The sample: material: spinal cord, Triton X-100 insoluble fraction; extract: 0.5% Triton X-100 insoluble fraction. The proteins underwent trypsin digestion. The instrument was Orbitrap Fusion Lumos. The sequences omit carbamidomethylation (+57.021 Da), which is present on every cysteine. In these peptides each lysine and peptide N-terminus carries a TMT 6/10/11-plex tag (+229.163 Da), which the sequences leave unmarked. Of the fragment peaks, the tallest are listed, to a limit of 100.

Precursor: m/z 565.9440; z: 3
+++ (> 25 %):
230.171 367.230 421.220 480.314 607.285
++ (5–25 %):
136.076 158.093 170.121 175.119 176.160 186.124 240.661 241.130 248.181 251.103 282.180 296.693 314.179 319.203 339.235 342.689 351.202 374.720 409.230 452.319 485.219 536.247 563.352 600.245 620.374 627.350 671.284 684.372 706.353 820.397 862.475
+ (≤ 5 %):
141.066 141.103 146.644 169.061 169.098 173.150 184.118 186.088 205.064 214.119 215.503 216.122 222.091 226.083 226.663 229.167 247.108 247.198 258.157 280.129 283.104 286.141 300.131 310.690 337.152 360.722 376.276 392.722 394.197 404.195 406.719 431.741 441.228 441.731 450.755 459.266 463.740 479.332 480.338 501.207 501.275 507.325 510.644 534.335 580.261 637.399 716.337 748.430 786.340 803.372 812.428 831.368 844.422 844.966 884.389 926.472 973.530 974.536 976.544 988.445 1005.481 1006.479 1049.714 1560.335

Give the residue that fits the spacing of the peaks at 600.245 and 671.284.
They sit 71.039 apart, and that matches alanine (A) (residue mass 71.037).

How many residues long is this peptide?
A total of 12 residues.

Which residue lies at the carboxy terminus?
Arginine, R.

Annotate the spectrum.
175.119 (y1), 485.219 (y3), 600.245 (y4), 671.284 (y5), 884.389 (y7), 367.230 (b1), 184.118 (b1^2), 480.314 (b2), 240.661 (b2^2), 627.350 (b3), 314.179 (b3^2), 684.372 (b4), 342.689 (b4^2), 812.428 (b5), 406.719 (b5^2), 926.472 (b6), 463.740 (b6^2), 158.093 (y1-17), 258.157 (y2-64), 421.220 (y3-64), 536.247 (y4-64), 607.285 (y5-64), 706.353 (y6-64), 820.397 (y7-64), 1005.481 (y9-64), 563.352 (b3-64), 620.374 (b4-64), 748.430 (b5-64), 862.475 (b6-64), 339.235 (a1), 452.319 (a2), 286.141 (int VAD), 300.131 (int GQN), 136.076 (immonium Y), 230.171 (whole tag), 1006.479 (y9-64 M+1)

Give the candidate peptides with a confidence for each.
HIM(ox)GQNVADYM(ox)R
Estimated probability: 0.99

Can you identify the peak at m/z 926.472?
The peak at m/z 926.472 is assigned to b6, which represents the first 6 residues (HIMGQN), charge 1+.